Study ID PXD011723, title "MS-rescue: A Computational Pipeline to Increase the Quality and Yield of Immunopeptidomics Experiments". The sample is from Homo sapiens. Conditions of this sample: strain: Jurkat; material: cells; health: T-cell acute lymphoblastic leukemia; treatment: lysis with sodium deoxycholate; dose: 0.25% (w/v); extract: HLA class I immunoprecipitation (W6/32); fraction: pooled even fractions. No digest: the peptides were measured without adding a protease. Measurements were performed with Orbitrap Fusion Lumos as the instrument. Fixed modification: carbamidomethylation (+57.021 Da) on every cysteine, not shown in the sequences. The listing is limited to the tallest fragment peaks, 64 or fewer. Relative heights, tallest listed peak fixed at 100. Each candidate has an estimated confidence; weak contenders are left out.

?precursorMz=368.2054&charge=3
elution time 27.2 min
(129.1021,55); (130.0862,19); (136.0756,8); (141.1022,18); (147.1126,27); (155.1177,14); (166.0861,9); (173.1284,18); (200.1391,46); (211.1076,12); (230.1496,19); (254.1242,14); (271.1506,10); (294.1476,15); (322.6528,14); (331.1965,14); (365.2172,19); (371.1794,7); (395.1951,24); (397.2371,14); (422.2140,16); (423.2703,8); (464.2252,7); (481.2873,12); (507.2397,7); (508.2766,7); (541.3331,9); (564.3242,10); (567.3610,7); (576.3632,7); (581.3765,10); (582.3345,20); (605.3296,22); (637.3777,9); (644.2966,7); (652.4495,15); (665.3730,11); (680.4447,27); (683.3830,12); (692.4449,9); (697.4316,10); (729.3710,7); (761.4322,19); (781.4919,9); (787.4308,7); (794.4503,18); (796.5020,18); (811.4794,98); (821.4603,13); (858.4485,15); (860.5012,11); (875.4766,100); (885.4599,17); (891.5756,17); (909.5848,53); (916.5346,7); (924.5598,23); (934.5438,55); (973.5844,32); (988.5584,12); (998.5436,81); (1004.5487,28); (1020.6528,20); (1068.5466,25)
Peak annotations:
147.1126	y1 +K
294.1476	y2 +M(ox)
395.1951	y3 +T
508.2766	y4 +L
605.3296	y5 +P
761.4322	y6 +R
875.4766	y7 +N
988.5584	y8 +I
129.1021	y1-H2O
130.0862	y1-NH3
230.1496	y2-CH4SO
331.1965	y3-CH4SO
541.3331	y5-CH4SO
697.4316	y6-CH4SO
811.4794	y7-CH4SO
858.4485	y7-NH3
924.5598	y8-CH4SO
211.1076	b2-NH3
200.1391	a2
481.2873	internal INRP
Best hit: NINRPLTM(ox)K
Probability: 99%
Mods: oxidation on M8 | Elemental formula: C46H83N15O14S | Monoisotopic mass: 1101.5965 Da | Protein match: Trans-acting T-cell-specific transcription factor GATA-3 (GATA3, P23771) | Position in protein: 349-357 | Species: Homo sapiens | Precursor neutral mass: 1101.594 Da